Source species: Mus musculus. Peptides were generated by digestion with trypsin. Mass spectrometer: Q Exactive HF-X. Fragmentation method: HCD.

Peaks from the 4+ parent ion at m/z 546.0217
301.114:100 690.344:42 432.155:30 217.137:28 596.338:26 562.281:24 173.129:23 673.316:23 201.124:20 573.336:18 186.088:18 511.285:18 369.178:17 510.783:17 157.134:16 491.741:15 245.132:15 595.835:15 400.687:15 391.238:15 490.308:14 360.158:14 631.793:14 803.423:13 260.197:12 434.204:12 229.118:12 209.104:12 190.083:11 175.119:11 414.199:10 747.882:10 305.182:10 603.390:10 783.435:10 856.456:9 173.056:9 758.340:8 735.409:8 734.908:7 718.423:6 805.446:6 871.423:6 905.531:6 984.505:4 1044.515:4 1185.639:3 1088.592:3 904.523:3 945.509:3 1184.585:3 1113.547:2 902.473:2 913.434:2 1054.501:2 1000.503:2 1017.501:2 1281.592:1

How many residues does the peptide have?
19 amino acid residues.

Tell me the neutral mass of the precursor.
2180.058 Da; that is (m/z − 1.00728) times 4.

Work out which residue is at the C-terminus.
Lysine, written K.

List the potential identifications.
1. HAEPLHDLSFDNSDLVMLK [very strong]

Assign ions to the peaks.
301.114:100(none) 690.344:42(none) 432.155:30(none) 217.137:28(none) 596.338:26(none) 562.281:24(none) 173.129:23(none) 673.316:23(none) 201.124:20(none) 573.336:18(none) 186.088:18(none) 511.285:18(none) 369.178:17(none) 510.783:17(none) 157.134:16(none) 491.741:15(b9-H2O++) 245.132:15(none) 595.835:15(none) 400.687:15(b7++) 391.238:15(y3) 490.308:14(y4) 360.158:14(none) 631.793:14(b11++) 803.423:13(none) 260.197:12(y2) 434.204:12(none) 229.118:12(b6+++) 209.104:12(b2) 190.083:11(none) 175.119:11(none) 414.199:10(none) 747.882:10(none) 305.182:10(none) 603.390:10(y5) 783.435:10(none) 856.456:9(none) 173.056:9(none) 758.340:8(none) 735.409:8(none) 734.908:7(none) 718.423:6(y6) 805.446:6(y7) 871.423:6(none) 905.531:6(none) 984.505:4(none) 1044.515:4(none) 1185.639:3(none) 1088.592:3(none) 904.523:3(none) 945.509:3(none) 1184.585:3(none) 1113.547:2(none) 902.473:2(y8-NH3) 913.434:2(none) 1054.501:2(none) 1000.503:2(b9) 1017.501:2(y9-NH3) 1281.592:1(none)

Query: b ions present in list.
b2, b6, b7, b9 and b11.

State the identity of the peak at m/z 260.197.
m/z 260.197 is assigned as y2, that is, the last 2 residues (LK), charge 1+.

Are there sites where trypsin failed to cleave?
No site was missed.

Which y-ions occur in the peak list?
y2, y3, y4, y5, y6 and y7.